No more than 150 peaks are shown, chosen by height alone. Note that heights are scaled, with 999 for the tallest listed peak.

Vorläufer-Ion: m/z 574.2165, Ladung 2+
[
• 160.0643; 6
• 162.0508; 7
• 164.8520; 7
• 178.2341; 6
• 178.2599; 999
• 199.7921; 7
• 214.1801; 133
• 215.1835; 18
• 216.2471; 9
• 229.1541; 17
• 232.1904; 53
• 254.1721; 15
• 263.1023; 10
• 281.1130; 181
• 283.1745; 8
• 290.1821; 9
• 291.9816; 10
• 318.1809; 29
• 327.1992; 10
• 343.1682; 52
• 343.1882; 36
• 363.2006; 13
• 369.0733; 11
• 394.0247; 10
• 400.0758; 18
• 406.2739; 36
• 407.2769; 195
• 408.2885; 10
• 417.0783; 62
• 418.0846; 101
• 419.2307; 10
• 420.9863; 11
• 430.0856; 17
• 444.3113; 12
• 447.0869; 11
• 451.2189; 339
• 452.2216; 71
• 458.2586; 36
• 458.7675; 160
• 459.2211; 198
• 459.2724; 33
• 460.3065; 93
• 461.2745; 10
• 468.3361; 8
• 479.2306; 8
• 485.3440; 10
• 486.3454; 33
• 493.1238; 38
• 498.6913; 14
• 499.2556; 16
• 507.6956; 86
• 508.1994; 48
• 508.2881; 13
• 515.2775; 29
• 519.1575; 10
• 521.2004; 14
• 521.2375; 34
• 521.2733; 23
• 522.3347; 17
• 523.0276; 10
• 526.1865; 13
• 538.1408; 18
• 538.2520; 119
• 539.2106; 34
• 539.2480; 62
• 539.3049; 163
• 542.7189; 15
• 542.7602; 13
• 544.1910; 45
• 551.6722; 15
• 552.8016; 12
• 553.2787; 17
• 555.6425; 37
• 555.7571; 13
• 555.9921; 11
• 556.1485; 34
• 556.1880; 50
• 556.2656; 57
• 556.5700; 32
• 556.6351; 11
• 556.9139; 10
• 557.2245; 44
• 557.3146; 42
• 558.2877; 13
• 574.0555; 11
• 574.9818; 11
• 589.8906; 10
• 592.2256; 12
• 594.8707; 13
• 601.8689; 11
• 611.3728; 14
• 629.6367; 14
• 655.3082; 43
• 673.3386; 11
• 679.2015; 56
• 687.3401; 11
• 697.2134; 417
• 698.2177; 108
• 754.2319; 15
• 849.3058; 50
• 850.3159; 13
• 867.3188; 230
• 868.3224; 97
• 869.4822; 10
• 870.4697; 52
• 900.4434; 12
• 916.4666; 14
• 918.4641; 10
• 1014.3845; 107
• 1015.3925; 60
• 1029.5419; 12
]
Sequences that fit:
* DDDM[+15.9949]GFGLFD (99%)
Modifications: oxidation on M4 | Molecular formula: C49H66N10O20S | Backbone bonds with an ion: 5 of 9 | Residues the ladder does not order: D1-M4, G5-F6
Peak labels: y2-H2O (263.1023) | y2 (281.1130) | internal-FGL (318.1809) | y4 (451.2189) | y4 13C (452.2216) | b4 (493.1238) | y6 (655.3082) | b6-H2O (679.2015) | b6 (697.2134) | b6 13C (698.2177) | b7 (754.2319) | b8-H2O (849.3058) | b8-H2O 13C (850.3159) | b8 (867.3188) | b8 13C (868.3224) | b9 (1014.3845) | b9 13C (1015.3925)

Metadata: The specimen is from Homo sapiens. Experimental condition: material: brain tumor tissue; clinical group: medulloblastoma; extract: HLA class I immunoprecipitation (W6/32). These peptides were analyzed without prior protease digestion. These are CID spectra acquired on Orbitrap Fusion Lumos.